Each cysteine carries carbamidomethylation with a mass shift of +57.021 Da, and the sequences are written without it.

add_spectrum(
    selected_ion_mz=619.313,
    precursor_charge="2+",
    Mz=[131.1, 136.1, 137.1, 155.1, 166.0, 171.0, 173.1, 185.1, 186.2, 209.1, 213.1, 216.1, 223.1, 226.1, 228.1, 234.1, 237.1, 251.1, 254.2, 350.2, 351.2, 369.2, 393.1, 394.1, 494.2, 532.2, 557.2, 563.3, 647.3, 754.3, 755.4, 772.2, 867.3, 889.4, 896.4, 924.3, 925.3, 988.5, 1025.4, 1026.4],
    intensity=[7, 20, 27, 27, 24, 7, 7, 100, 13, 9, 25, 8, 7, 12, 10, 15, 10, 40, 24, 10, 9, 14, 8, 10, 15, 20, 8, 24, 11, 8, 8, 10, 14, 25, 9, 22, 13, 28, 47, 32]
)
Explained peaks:
mz,ion
136.1,immonium Y
137.1,y(1)-H2O
155.1,y(1)
185.1,a(2)
213.1,b(2)
237.1,y(2)-NH3
254.2,y(2)
369.2,y(3)
532.2,y(4)
647.3,y(5)
867.3,y(7)
924.3,y(8)
925.3,y(8) M+1
1025.4,y(9)
1026.4,y(9) M+1
Call: LVTGGYDYDVK[+8.0142], probability 99%
Chemical formula: C50[13C]6H84N10[15N]2O19
Share of listed intensity explained: 55%
Backbone bonds with an ion: 8 of 10
From protein: WD repeat-containing protein 70 (WDR70, Q9NW82)
Location: 197-207
Taxon: Homo sapiens

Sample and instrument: This one is from Homo sapiens. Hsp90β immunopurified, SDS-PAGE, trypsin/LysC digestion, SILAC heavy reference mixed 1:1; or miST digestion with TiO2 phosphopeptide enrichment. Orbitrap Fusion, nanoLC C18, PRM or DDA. The instrument was Orbitrap Fusion. MS2 resolution: low (0.5 m/z tolerance).